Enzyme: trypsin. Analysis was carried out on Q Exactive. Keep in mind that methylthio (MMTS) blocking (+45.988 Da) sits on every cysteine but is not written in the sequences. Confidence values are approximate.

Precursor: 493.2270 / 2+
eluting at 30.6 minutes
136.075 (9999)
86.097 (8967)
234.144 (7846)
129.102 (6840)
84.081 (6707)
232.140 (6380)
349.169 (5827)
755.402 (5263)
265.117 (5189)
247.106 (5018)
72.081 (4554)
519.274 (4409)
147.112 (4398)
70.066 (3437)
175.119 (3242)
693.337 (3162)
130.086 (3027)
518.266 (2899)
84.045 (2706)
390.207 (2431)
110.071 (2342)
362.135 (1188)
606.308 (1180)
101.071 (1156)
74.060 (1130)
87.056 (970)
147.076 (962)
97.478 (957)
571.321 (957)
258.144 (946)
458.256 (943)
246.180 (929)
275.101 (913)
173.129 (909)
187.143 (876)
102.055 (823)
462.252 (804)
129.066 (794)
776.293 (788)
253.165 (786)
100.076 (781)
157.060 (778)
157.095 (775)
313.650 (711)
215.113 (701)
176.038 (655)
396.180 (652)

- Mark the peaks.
  84.045	imm E-H2O
84.081	imm K-NH3
86.097	imm L/I
102.055	a1
129.102	y1-H2O
130.086	y1-NH3
136.075	imm Y
147.112	y1
234.144	y2
258.144	int SGI
265.117	a2
275.101	b2-H2O
349.169	y3
362.135	b3-H2O
462.252	y4
519.274	y5
606.308	y6
693.337	y7

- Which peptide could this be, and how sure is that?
  * EYSSGIN[Deamidated]SK (confidence 0.99)

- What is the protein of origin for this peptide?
  Mitochondrial genome maintenance protein MGM101 (MGM101, P32787), residues 64 to 72.

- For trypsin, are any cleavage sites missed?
  No.

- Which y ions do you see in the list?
  y1, y2, y3, y4, y5, y6 and y7.